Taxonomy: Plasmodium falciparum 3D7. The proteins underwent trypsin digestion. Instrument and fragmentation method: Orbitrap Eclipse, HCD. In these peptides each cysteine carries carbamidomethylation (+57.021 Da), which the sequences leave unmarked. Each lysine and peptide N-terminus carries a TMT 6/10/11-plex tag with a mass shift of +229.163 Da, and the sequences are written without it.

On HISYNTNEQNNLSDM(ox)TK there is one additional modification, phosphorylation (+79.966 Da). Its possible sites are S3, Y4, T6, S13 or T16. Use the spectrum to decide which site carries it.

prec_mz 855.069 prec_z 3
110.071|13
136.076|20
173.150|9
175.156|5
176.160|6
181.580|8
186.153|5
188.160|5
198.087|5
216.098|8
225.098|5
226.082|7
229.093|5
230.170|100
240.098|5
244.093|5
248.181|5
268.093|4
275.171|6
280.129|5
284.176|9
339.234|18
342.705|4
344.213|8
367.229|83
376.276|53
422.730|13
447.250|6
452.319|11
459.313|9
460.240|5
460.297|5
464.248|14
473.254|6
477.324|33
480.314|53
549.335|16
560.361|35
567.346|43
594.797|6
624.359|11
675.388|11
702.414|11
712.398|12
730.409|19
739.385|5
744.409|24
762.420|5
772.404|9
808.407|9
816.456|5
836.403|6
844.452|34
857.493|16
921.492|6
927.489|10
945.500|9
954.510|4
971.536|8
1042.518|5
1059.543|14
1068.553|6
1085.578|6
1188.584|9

The modified residue is S13: HISYNTNEQNNLS(ph)DM(ox)TK. Placement on S13 fits y2 at 477.324, y3 at 624.359 and y4 at 739.385; placement on T16 does not. With the modification on S13 there is a fit to b6 at 945.500, b7 at 1059.543 and b8 at 1188.584; with it on T6 there is not. A modification at S13 accounts for b4 at 730.409, b5 at 844.452 and b7 at 1059.543, whereas one at Y4 does not.

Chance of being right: 0.99
Identified fragments: 376.28 y1, 477.32 y2, 624.36 y3, 739.39 y4, 367.23 b1, 480.31 b2, 567.35 b3, 284.18 b3++, 730.41 b4, 844.45 b5, 422.73 b5++, 945.50 b6, 473.25 b6++, 1059.54 b7, 1188.58 b8, 594.80 b8++, 459.31 y2-H2O, 460.30 y2-NH3, 560.36 y3-CH4SO, 675.39 y4-CH4SO, 808.41 y5-H3PO4, 921.49 y6-H3PO4, 549.34 b3-H2O, 275.17 b3-H2O++, 712.40 b4-H2O, 927.49 b6-H2O, 464.25 b6-H2O++, 1042.52 b7-NH3, 339.23 a1, 452.32 a2, 702.41 a4, 816.46 a5, 198.09 NT-H2O internal, 216.10 NT internal, 226.08 NE-H2O internal, 229.09 NN internal, 244.09 NE internal, 110.07 imm. H, 136.08 imm. Y, 230.17 tag ion